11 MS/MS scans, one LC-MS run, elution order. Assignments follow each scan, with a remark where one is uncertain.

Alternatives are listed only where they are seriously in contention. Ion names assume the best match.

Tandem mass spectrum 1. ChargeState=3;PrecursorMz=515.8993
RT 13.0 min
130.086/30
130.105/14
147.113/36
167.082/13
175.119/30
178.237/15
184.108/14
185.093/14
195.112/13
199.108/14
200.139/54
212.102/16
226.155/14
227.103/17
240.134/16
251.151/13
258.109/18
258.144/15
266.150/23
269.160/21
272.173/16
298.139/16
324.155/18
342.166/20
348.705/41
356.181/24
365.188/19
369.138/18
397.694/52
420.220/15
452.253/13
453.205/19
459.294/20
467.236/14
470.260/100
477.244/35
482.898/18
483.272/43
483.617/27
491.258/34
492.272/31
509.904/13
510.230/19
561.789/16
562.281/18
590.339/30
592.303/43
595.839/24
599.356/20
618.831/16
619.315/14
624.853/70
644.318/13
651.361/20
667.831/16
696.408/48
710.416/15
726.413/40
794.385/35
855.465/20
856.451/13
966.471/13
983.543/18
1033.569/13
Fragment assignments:
y1 +R	175.12
y4 +TGS	420.22
y5 +A	491.26
y6 +T	592.30
y7++ +H	365.19
y9++ +PI	470.26
y12+++ +HNS[+79.9663]	453.21
y7-H2O++	356.18
y11-H3PO4++	561.79
parent-H2O+++	509.90
parent-NH3+++	510.23
ID: STHNS[+79.9663]PIHTATGSR
Match confidence: 95%

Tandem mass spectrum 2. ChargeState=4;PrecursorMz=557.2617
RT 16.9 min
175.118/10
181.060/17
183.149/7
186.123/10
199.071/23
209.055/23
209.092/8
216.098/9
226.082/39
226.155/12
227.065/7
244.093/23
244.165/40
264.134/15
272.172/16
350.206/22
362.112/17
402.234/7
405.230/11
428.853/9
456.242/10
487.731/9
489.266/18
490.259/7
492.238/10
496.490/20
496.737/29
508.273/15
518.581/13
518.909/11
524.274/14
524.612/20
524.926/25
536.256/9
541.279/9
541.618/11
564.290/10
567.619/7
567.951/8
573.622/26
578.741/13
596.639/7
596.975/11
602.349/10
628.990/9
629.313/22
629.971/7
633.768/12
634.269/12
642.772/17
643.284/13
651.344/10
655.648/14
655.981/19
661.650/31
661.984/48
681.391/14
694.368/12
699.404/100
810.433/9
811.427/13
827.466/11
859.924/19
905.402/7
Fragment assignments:
y2 +PK	244.17
y4 +GT	402.23
y5 +S	489.27
y6 +L	602.35
y7 +P	699.40
y7++	350.21
y8 +Q	827.47
y14++	694.37
y16++ +PH	811.43
y16+++	541.28
y19+++ +PPS[+79.9663]	661.65
y19++++	496.49
b2 +EN	244.09
y2-H2O	226.16
y7-H2O	681.39
y8-NH3	810.43
y8-H2O++	405.23
b2-H2O	226.08
b2-NH3	227.07
a2	216.10
int PPS[+79.9663]	362.11
int PLSGT	456.24
y19++++ M+1	496.74
y16+++ M+1	541.62
y19+++ M+1	661.98
ID: ENPPS[+79.9663]PHSNSSGKQPLSGTPK
Match confidence: 80%
Alternative assignments: other, 20%

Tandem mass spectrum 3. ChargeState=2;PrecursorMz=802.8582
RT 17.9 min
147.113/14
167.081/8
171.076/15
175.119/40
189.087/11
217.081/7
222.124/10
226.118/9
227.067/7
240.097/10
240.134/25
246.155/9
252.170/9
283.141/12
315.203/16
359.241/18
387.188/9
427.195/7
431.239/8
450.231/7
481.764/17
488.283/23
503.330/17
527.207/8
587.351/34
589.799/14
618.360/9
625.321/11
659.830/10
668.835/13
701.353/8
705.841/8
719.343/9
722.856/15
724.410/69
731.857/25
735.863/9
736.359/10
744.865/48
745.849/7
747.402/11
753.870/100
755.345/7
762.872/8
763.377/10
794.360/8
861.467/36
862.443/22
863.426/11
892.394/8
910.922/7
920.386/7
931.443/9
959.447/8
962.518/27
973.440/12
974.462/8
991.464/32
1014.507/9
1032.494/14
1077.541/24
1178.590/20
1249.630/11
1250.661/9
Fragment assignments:
y1 +R	175.12
y2 +A	246.16
y3 +L	359.24
y4 +E	488.28
y5 +V	587.35
y6 +H	724.41
y7 +H	861.47
y7++	431.24
y8 +T	962.52
y8++	481.76
y9 +D	1077.54
y10 +T	1178.59
y10++	589.80
y11 +A	1249.63
y11++	625.32
b2 +ST	189.09
y12-H3PO4++	659.83
b2-H2O	171.08
b9-H3PO4	920.39
parent-H3PO4++	753.87
int TD	217.08
ID: STS[+79.9663]ATDTHHVELAR
Match confidence: 40%
Alternative assignments: ST[+79.9663]SATDTHHVELAR, 30%; S[+79.9663]TSATDTHHVELAR, 25%
The doubt is over which residue is modified.

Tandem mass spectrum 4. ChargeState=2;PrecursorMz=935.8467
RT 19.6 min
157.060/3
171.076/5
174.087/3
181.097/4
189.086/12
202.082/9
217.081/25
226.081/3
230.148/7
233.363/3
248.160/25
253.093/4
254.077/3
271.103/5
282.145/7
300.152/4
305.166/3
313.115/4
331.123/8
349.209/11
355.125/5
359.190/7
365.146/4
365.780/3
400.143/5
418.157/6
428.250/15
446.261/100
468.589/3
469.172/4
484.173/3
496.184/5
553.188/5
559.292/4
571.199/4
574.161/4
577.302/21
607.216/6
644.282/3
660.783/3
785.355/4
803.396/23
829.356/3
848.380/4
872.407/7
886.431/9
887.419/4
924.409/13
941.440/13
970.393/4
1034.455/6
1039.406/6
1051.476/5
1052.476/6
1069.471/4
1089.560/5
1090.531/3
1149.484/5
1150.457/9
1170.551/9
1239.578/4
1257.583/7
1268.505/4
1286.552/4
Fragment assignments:
y2 +TK	248.16
y3 +T	349.21
y4 +P	446.26
y5 +M	577.30
y7 +PE	803.40
y8 +S[+79.9663]	970.39
b2 +SE	217.08
b3 +N	331.12
b4 +S	418.16
y2-H2O	230.15
y4-H2O	428.25
y5-H2O	559.29
y9-H3PO4	1039.41
b3-H2O	313.12
b4-H2O	400.14
a2	189.09
int NS-CO	174.09
int NS	202.08
ID: SENSSTQS[+79.9663]S[+79.9663]PEMPTTK
Match confidence: 65%
Alternative assignments: SENSST[+79.9663]QSS[+79.9663]PEMPTTK, 20%; SENSS[+79.9663]TQSS[+79.9663]PEMPTTK, 10%
The doubt is over which residue is modified.

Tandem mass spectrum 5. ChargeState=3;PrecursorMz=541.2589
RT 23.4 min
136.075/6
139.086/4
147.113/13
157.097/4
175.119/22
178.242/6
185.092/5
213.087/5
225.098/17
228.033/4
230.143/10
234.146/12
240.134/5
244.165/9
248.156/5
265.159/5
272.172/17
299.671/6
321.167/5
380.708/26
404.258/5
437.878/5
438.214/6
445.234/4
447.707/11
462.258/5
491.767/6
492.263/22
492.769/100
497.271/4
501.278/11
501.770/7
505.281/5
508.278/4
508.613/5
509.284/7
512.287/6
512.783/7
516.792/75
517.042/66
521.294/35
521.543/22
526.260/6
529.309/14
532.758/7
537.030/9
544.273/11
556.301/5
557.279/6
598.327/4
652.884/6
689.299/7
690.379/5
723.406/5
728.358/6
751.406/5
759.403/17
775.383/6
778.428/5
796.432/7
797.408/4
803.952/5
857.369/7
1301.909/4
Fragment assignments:
y1 +R	175.12
y5	529.31
y5++	265.16
y8++ +PTS[+79.9663]	447.71
b6	544.27
b7++ +P	321.17
b8 +S	728.36
y5-NH3	512.29
y6-H3PO4	598.33
y6-H3PO4++	299.67
y8-H3PO4	796.43
b6-H2O	526.26
ID: SGKSPSPSPTS[+79.9663]PGSLR
Match confidence: 90%

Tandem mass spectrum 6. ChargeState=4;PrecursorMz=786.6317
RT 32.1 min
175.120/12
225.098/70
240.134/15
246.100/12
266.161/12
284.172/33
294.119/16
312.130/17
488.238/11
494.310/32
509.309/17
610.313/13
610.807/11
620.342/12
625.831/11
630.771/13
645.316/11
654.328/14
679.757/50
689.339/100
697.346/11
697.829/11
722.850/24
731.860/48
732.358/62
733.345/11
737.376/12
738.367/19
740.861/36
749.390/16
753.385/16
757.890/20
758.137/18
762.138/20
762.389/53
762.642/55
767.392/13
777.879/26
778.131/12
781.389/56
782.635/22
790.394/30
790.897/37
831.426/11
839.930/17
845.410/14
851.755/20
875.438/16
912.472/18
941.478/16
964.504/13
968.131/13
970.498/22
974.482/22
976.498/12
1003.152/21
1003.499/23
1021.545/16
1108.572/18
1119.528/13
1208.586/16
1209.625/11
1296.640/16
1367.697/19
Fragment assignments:
y2 +HK	284.17
y4 +PL	494.31
y8++	488.24
y10 +GS	1119.53
y13++ +STS	697.83
y14++ +A	733.35
b2 +HS	225.10
b3 +S	312.13
b13++	610.31
b15++ +SS	697.35
b16++ +S	740.86
b17++ +V	790.39
b18++ +V	839.93
b19++ +A	875.44
y2-H2O	266.16
y7-H3PO4	749.39
y10-H3PO4	1021.55
y11-H3PO4	1108.57
y12-H3PO4	1209.63
y13-H3PO4	1296.64
y14-H3PO4	1367.70
b3-H2O	294.12
b14-NH3++	645.32
b16-H2O++	731.86
b16-NH3++	732.36
b17-H2O++	781.39
b18-NH3++	831.43
parent-H3PO4++++	762.14
parent-H3PO4++++ M+1	762.39
parent-H3PO4++++ M+2	762.64
b17++ M+1	790.90
ID: HSSPVGRPSVGSASSSVVASTSGSKEGS[+79.9663]PLHK
Match confidence: 90%
Alternative assignments: HSSPVGRPSVGSASSSVVASTSGS[+79.9663]KEGSPLHK, 5%
The doubt is over which residue is modified.

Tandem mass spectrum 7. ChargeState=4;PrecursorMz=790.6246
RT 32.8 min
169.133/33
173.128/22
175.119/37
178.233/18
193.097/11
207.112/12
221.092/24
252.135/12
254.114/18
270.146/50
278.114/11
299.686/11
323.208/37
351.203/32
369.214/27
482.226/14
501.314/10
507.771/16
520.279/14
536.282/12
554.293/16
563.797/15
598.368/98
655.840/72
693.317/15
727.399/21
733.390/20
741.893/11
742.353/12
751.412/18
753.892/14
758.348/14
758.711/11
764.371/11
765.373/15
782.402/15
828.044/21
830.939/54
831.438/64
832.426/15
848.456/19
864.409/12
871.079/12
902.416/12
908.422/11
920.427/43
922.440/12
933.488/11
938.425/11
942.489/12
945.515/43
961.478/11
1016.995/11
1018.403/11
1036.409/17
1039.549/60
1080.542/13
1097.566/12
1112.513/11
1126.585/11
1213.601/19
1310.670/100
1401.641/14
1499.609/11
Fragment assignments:
y1 +R	175.12
y4 +PTK	501.31
y5 +P	598.37
y5++	299.69
y6 +E	727.40
y8 +SQ	942.49
y9 +P	1039.55
y9++	520.28
y10 +S	1126.59
y10++	563.80
y11 +S	1213.60
y12 +P	1310.67
y12++	655.84
y14++ +PV	753.89
y15++ +G	782.40
y16++ +P	830.94
y16+++	554.29
y28+++	961.48
b2 +YG	221.09
b3 +G	278.11
b8	764.37
b10 +SS[+79.9663]	1018.40
b15	1499.61
b10-H3PO4	920.43
b15-H3PO4	1401.64
a2	193.10
int PGP	252.14
int PAT	270.15
int PGPV	351.20
int PPATD	482.23
y16++ M+1	831.44
ID: YGGSVGSRSS[+79.9663]PPATDPGPVPSSPSQEPPTKR
Match confidence: 55%
Alternative assignments: YGGSVGSRS[+79.9663]SPPATDPGPVPSSPSQEPPTKR, 20%; YGGS[+79.9663]VGSRSSPPATDPGPVPSSPSQEPPTKR, 10%; YGGSVGS[+79.9663]RSSPPATDPGPVPSSPSQEPPTKR, 10%
The doubt is over which residue is modified.

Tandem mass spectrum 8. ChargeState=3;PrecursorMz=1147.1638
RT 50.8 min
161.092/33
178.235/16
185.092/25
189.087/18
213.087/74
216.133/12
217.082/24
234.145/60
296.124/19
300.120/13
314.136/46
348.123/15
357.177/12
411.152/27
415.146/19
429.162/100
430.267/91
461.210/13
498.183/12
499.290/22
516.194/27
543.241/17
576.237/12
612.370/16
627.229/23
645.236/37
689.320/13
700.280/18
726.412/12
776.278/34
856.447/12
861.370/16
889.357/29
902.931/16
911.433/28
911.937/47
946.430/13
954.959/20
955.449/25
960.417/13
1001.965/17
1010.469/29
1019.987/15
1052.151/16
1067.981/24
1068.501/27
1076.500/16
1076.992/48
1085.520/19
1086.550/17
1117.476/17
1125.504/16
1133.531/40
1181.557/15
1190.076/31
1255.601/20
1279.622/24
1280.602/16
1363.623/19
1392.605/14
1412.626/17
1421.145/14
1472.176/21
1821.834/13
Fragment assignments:
y2 +SK	234.15
y4 +PV	430.27
y17++	960.42
y19++ +QS	1067.98
y20++ +D	1125.50
b2 +TS	189.09
y2-H2O	216.13
y5-H3PO4	499.29
y6-H3PO4	612.37
y7-H3PO4	726.41
y12-H3PO4	1279.62
y17-H3PO4	1821.83
y17-H3PO4++	911.43
y18-H3PO4++	954.96
y20-H3PO4++	1076.50
a2	161.09
int PDT-H2O	296.12
int SPD	300.12
int PDT	314.14
int SEM	348.12
int IDQ	357.18
int PSDD	415.15
int PDTD	429.16
int SEML	461.21
int PDTDS	516.19
int PSDDK	543.24
int PDTDSE	645.24
y17-H3PO4++ M+1	911.94
ID: TSPDTDSEMLIDQSPSDDKGHTEENLS[+79.9663]PVSK
Match confidence: 90%

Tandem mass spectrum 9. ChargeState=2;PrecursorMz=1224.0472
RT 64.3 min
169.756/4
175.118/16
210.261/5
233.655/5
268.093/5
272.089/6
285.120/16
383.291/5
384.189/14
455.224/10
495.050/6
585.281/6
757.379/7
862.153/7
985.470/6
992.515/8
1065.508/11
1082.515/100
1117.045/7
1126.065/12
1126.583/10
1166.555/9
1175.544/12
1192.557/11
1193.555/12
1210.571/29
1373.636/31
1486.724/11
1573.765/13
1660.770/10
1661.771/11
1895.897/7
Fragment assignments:
y1 +R	175.12
y8	985.47
y9 +P	1082.52
y10 +Q	1210.57
y11 +Y	1373.64
y12 +L	1486.72
y13 +S	1573.77
y14 +S	1660.77
y10-H2O	1192.56
y10-NH3	1193.56
b3-H3PO4	285.12
b4-H3PO4	384.19
b5-H3PO4	455.22
y14 M+1	1661.77
ID: SNT[+79.9663]VASFSSLYQPSC[+57.0215]QGQLHR
Match confidence: 45%
Alternative assignments: S[+79.9663]NTVASFSSLYQPSC[+57.0215]QGQLHR, 25%; SNTVAS[+79.9663]FSSLYQPSC[+57.0215]QGQLHR, 20%
The doubt is over which residue is modified.

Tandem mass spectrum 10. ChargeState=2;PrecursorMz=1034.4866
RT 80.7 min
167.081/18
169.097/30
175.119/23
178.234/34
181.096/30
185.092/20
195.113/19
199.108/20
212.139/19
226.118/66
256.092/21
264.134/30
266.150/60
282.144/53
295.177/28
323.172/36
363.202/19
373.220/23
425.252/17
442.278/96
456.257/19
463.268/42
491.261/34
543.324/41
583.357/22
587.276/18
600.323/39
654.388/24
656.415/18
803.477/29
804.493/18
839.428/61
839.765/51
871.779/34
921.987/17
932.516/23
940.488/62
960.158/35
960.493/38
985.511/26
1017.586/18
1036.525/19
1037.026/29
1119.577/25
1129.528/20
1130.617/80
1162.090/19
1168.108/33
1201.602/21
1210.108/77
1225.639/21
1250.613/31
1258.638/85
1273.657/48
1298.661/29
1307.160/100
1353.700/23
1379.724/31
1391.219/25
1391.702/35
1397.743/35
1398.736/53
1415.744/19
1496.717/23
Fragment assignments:
y1 +R	175.12
y4 +PGL	442.28
y5 +T	543.32
y6 +L	656.42
y7 +F	803.48
y8 +E	932.52
y10 +PT	1130.62
y13 +PTS	1415.74
y4-NH3	425.25
y11-H2O++	600.32
y13-H2O	1397.74
y13-NH3	1398.74
b3-H3PO4	256.09
ID: DS[+79.9663]APTTPTSPTEFLTPGLR
Match confidence: 45%
Alternative assignments: DSAPTT[+79.9663]PTSPTEFLTPGLR, 25%; DSAPTTPTS[+79.9663]PTEFLTPGLR, 15%; DSAPT[+79.9663]TPTSPTEFLTPGLR, 15%
The doubt is over which residue is modified.

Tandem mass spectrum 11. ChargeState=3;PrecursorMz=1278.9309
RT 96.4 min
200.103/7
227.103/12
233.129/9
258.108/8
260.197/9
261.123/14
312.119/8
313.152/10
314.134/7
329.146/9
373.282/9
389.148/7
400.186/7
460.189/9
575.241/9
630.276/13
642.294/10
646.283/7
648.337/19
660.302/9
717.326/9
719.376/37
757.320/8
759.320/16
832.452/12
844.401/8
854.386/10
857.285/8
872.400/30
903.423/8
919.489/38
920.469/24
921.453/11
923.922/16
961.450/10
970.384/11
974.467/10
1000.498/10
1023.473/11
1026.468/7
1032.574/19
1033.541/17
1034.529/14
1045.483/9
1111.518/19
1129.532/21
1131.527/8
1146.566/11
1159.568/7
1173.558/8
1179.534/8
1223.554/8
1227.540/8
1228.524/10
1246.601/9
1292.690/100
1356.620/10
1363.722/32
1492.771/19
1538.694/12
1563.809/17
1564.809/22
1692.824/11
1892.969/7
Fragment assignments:
y2 +IK	260.20
y3 +L	373.28
y5 +C[+57.0215]D	648.34
y6 +A	719.38
y7 +I	832.45
y8 +S	919.49
y9 +I	1032.57
y11 +PY	1292.69
y12 +A	1363.72
y13 +E	1492.77
y14 +A	1563.81
y15 +E	1692.82
b7	857.29
b8 +I	970.38
b6-H3PO4	630.28
b7-H3PO4	759.32
b8-H3PO4	872.40
b9-H3PO4	1000.50
b10-H3PO4	1129.53
int AQ	200.10
int EP	227.10
int PY-CO	233.13
int QE	258.11
int PY	261.12
int PES	314.13
int AQE	329.15
int C[+57.0215]DL	389.15
int IAC[+57.0215]D	460.19
int PESFN	575.24
int PESFNA	646.28
y14 M+1	1564.81
ID: T[+79.9663]SDSKEEIKEPESFNAAAQEAEAPYISIAC[+57.0215]DLIK
Match confidence: 40%
Alternative assignments: TSDS[+79.9663]KEEIKEPESFNAAAQEAEAPYISIAC[+57.0215]DLIK, 30%; TS[+79.9663]DSKEEIKEPESFNAAAQEAEAPYISIAC[+57.0215]DLIK, 25%
The doubt is over which residue is modified.

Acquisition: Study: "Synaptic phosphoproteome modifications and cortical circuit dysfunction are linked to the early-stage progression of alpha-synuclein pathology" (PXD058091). The biological material was derived from Mus musculus. Conditions of this sample: strain: C57; material: sensorimotor cortex homogenate; treatment: monomeric alpha-synuclein (control); time: 3 months post-injection; extract: phosphopeptide enrichment (PolyMAC). The protein sample was treated with trypsin for digestion. Which instrument and fragmentation? Orbitrap Fusion Lumos and HCD.